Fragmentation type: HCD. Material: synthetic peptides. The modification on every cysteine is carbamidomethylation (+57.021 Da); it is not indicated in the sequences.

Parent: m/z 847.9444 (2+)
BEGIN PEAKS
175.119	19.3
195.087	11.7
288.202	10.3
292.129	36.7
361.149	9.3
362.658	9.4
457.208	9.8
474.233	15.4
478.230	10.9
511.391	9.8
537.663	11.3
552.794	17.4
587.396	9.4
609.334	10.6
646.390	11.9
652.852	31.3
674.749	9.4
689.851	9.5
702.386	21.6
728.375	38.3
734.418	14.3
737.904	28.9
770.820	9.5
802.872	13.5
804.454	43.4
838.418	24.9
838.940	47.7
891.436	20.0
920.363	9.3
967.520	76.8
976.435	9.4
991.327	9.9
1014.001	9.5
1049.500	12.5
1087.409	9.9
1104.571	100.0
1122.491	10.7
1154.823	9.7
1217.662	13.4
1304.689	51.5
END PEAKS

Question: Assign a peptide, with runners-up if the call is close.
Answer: GYAVSLHYSALSSLAR
ID confidence: very high, 99%

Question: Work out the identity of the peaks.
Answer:
175.12  y1
292.13  b3
478.23  b5
552.79  y10++
609.33  y11++
646.39  y6
652.85  y12++
702.39  y13++
728.38  b7
737.90  y14++
804.45  y8
838.94  precursor-H2O++
891.44  b8
967.52  y9
1049.50  b10
1104.57  y10
1217.66  y11
1304.69  y12

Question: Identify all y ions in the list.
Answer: y1, y6, y8, y9, y10, y11, y12, y13 and y14.

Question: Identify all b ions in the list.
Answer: b3, b5, b7, b8 and b10.